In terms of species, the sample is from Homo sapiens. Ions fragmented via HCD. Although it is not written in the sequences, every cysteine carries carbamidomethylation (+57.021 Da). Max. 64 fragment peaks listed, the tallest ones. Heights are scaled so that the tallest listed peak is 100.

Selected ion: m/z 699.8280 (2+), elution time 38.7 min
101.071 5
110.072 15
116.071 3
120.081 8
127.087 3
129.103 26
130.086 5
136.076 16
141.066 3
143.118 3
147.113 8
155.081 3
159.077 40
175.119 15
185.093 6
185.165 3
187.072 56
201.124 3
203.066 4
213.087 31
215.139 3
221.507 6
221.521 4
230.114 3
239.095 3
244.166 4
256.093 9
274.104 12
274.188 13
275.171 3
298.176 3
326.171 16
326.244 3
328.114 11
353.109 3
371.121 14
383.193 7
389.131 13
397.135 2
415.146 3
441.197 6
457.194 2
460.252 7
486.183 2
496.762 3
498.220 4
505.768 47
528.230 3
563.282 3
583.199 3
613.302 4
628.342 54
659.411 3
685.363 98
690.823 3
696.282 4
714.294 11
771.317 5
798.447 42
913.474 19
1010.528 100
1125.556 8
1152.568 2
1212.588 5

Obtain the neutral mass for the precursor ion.
Applying (m/z − 1.00728) × 2 yields 1397.641 Da.

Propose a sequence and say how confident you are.
DASDPDLGPAGEVR
Probability: 99%

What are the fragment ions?
127.087: int(GP-28), 155.081: int(GP), 159.077: a2, 175.119: y1, 185.093: int(DP-28), 187.072: b2, 203.066: int(SD), 213.087: int(DP), 256.093: b3-18, 274.104: b3, 274.188: y2, 326.171: int(PDL), 328.114: int(DPD), 371.121: b4-18, 383.193: int(PDLG), 389.131: b4, 415.146: int(SDPD), 441.197: int(DPDL), 460.252: y4, 486.183: b5, 496.762: y10-18^2+, 505.768: y10^2+, 563.282: y11^2+, 583.199: b6-18, 628.342: y6, 685.363: y7, 690.823: parent-18^2+, 696.282: b7-18, 714.294: b7, 771.317: b8, 798.447: y8, 913.474: y9, 1010.528: y10, 1125.556: y11, 1212.588: y12

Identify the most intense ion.
The peak at m/z 1010.528 is assigned to y10, which represents the last 10 residues (PDLGPAGEVR), charge 1+.

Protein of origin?
Protocadherin Fat 2 (FAT2, Q9NYQ8), residues 948 to 961.

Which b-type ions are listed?
b2, b3, b4, b5, b7 and b8.